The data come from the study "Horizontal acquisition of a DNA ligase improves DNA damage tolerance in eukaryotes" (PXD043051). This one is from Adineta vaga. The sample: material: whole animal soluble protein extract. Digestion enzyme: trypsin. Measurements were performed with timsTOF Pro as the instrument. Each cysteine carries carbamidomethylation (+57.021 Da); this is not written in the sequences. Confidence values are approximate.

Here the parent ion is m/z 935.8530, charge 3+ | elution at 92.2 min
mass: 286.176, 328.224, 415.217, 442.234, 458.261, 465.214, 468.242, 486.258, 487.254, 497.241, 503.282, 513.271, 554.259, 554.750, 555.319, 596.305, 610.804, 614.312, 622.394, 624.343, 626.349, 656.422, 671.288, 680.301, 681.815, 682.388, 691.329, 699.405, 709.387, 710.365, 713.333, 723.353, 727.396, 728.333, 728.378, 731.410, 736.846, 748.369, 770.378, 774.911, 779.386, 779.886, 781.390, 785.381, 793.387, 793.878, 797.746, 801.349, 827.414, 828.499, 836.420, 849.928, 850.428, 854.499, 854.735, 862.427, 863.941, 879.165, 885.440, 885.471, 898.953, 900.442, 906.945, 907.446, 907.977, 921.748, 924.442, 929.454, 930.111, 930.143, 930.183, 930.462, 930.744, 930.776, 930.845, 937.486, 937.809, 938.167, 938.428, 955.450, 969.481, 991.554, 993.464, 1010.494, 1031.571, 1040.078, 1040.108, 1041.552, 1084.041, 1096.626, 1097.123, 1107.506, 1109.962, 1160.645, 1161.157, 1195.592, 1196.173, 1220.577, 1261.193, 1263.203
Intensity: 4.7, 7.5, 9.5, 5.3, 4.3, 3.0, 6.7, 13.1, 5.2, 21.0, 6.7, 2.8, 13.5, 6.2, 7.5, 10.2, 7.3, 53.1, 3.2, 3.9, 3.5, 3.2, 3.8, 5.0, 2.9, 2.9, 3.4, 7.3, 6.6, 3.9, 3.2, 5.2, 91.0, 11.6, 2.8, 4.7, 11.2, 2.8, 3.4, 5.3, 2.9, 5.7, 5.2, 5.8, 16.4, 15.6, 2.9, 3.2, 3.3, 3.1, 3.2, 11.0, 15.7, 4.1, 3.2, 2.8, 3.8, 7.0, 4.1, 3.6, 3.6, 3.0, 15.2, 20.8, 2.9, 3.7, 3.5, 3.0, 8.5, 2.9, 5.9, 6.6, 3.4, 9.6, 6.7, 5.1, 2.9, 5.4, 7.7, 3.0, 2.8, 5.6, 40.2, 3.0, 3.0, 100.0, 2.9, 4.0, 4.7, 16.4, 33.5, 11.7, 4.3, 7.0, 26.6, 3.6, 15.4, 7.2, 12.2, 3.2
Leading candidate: TAIEAQIPIVPIVFSSYKPIYNVDK (confidence 90%)
Modified residues: none | Theoretical neutral mass: 2804.5364 Da | Mass error: +0.3 ppm | Cleavages seen: 7 of 24 | Residues whose order the peaks leave open: T1-I3, I9-V10, P11-K25
Ions assigned:
- 885.471: y_15++
- 991.554: y_17++
- 1040.078: y_18++
- 1096.626: y_19++
- 1160.645: y_20++
- 1196.173: y_21++
- 286.176: b_3
- 415.217: b_4
- 486.258: b_5
- 614.312: b_6
- 727.396: b_7
- 1031.571: y_18-NH3++
- 468.242: b_5-H2O
- 596.305: b_6-H2O
- 709.387: b_7-H2O
- 710.365: b_7-NH3
- 458.261: a_5
- 699.405: a_7
- 930.183: precursor-NH3+++
- 1097.123: y_19++ 13C